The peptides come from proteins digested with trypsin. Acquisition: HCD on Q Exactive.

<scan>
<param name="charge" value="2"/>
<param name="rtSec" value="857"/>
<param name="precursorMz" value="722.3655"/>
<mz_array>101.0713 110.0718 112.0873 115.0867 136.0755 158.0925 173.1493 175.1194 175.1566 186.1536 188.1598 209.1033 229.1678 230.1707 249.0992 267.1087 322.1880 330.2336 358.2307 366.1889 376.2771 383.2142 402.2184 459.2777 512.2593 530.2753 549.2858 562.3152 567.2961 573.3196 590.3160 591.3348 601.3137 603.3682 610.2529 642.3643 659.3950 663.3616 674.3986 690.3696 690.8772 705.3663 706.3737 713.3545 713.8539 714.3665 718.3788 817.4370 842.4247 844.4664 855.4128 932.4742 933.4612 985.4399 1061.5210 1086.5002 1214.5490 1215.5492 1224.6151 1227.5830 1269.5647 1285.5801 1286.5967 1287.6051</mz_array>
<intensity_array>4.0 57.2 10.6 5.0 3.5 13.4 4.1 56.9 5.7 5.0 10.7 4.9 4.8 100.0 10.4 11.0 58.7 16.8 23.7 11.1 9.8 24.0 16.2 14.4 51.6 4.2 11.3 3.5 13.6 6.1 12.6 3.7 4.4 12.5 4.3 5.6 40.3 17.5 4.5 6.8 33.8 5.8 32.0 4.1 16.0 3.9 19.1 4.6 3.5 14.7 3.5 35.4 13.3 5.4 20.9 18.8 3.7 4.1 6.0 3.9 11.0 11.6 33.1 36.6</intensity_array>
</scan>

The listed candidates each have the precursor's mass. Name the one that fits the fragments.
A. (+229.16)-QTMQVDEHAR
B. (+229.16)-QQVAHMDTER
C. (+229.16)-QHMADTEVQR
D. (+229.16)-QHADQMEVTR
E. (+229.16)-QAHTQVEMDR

Answer: A
The counts of b and y ions that match are 12 for A, 3 for B, 3 for C, 3 for D and 3 for E.

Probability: 99%
Peak annotations: 101.0713 = imm. Q; 110.0718 = imm. H; 112.0873 = imm. R-NH3; 158.0925 = y1-NH3; 175.1194 = y1; 209.1033 = internal HA; 230.1707 = cleaved tag; 249.0992 = internal EH-H2O; 267.1087 = internal EH; 330.2336 = a1; 358.2307 = b1; 366.1889 = y3-NH3; 383.2142 = y3; 459.2777 = b2; 512.2593 = y4; 562.3152 = a3; 590.3160 = b3; 610.2529 = y5-NH3; 713.3545 = parent-H2O 2+; 713.8539 = parent-NH3 2+; 718.3788 = b4; 817.4370 = b5; 932.4742 = b6; 985.4399 = y8; 1061.5210 = b7; 1086.5002 = y9